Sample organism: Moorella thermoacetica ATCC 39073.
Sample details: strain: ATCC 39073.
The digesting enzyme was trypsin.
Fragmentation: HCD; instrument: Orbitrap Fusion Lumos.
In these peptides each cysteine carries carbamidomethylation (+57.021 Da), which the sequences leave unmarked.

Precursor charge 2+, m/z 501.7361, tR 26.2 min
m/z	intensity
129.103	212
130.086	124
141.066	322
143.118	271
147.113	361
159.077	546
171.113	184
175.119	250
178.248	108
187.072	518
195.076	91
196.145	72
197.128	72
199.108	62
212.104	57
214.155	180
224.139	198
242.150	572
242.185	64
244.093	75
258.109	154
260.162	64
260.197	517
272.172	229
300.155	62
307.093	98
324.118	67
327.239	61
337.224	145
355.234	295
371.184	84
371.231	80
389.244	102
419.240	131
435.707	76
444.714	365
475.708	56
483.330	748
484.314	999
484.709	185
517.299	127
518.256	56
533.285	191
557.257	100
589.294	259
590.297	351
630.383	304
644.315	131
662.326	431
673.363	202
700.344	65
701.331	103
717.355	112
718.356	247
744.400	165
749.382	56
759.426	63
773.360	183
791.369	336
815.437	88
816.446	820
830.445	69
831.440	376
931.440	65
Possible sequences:
  NPEENFPR (0.99)
Modified residues: none
Precursor mass error: +1.0 ppm
Share of listed intensity explained: 18%
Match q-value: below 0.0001
Identified fragments: 175.119 y1+, 195.076 b2-NH3+, 212.104 b2+, 272.172 y2+, 324.118 b3-NH3+, 419.240 y3+, 435.707 y7-H2O++, 444.714 y7++, 533.285 y4+, 644.315 y5-H2O+, 662.326 y5+, 773.360 y6-H2O+, 791.369 y6+
Looks chimeric with: GEGELQEIK, charge 2, m/z 501.76; its peaks: 147.113 y1+, 187.072 b2+, 244.093 b3+, 260.197 y2+, 517.299 y4+, 630.383 y5+, 759.426 y6+, 816.446 y7+